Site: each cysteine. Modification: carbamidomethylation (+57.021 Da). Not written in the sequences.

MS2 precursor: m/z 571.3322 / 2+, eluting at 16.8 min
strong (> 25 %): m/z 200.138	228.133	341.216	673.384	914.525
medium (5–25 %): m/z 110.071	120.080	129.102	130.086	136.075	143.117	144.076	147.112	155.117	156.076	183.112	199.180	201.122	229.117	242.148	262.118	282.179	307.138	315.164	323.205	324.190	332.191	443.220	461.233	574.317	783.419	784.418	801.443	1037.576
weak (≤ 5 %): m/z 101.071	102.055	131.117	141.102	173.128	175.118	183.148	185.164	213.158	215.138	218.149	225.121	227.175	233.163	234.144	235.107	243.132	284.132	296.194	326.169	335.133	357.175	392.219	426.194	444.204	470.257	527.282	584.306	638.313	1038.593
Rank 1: NLLQVIENAK
Reliability: 99%
Modified residues: none; Precursor error: -0.4 ppm; Matched intensity: 71%; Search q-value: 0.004; Protein: Eukaryotic translation initiation factor 3 subunit M (eif3m, Q54KZ8); Precursor neutral mass: 1140.650 Da; Stretches of unproven order: N1-L2
Annotated peaks: 147.112 y1, 218.149 y2, 332.191 y3, 461.233 y4, 574.317 y5, 673.384 y6, 801.443 y7, 914.525 y8, 228.133 b2, 341.216 b3, 129.102 y1-H2O, 130.086 y1-NH3, 201.122 y2-NH3, 315.164 y3-NH3, 443.220 y4-H2O, 444.204 y4-NH3, 784.418 y7-NH3, 392.219 y7-H2O++, 323.205 b3-H2O, 324.190 b3-NH3, 200.138 a2, 185.164 int. VI-CO, 199.180 int. LL-CO, 213.158 int. VI, 215.138 int. IE-CO, 225.121 int. IE-H2O, 227.175 int. LL, 242.148 int. LQ, 243.132 int. IE, 357.175 int. IEN, 470.257 int. QVIE, 101.071 Imm-Q, 102.055 Imm-E

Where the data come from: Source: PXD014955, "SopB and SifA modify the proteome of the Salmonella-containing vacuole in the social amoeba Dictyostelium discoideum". The study covers Dictyostelium discoideum and Salmonella enterica subsp. enterica serovar Typhimurium str. 14028S. Vacuole-enriched fractions run on NuPAGE 4-12% gel, each lane cut into 10 slices, reduced, alkylated, in-gel trypsin digestion, C18 desalting; nano-LC (EASY-nLC 1000, 15 cm C18, 30 min gradient) on Q Exactive Plus, DDA top-10 HCD. Sample conditions: fraction: gel slice 6. Enzyme: trypsin. Fragmentation used: HCD.